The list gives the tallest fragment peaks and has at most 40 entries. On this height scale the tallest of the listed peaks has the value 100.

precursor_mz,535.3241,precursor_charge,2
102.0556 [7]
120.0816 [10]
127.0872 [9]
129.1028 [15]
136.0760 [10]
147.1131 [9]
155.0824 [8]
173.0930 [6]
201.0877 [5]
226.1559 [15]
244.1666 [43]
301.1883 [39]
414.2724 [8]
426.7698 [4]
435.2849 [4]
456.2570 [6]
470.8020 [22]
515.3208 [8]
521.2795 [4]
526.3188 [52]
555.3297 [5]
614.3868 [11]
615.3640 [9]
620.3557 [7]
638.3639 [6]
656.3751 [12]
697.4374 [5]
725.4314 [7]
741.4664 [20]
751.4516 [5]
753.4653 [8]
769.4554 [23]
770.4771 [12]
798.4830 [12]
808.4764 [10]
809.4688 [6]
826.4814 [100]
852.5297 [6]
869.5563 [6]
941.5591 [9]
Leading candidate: EAVRVTLGPK
Chance of being right: 99%
Molecular formula: C47H84N14O14
Precursor mass error: +4.2 ppm
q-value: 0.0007
Termini: one end was not made by the enzyme
Peak annotations:
m/z 826.4814: b8
m/z 526.3188: prec-H2O²⁺
m/z 244.1666: y2
m/z 301.1883: y3
m/z 769.4554: b7
m/z 470.8020: y9²⁺
m/z 741.4664: a7
m/z 226.1559: y2-H2O
m/z 129.1028: y1-H2O
m/z 656.3751: b6
m/z 798.4830: a8
m/z 614.3868: y6
m/z 808.4764: b8-H2O
m/z 147.1131: y1
m/z 127.0872: internal GP-CO
m/z 753.4653: y7-NH3
m/z 155.0824: internal GP
m/z 515.3208: y5
m/z 414.2724: y4
m/z 102.0556: a1
m/z 456.2570: b4
m/z 173.0930: a2
m/z 638.3639: b6-H2O
m/z 852.5297: y8-NH3
m/z 869.5563: y8
m/z 555.3297: b5
m/z 201.0877: b2
m/z 751.4516: b7-H2O
m/z 426.7698: y8-NH3²⁺
m/z 435.2849: y8²⁺

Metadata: This sample is of Desulfofundulus sp. TPOSR origin. The sample: strain: TPOSR (DSM 110707); genome: GCF_011393055.1; material: cells; treatment: lactate (20 mM) as electron donor; time: mid-exponential phase. Proteolysis was carried out with trypsin. Data were collected with HCD fragmentation on Orbitrap Exploris 480.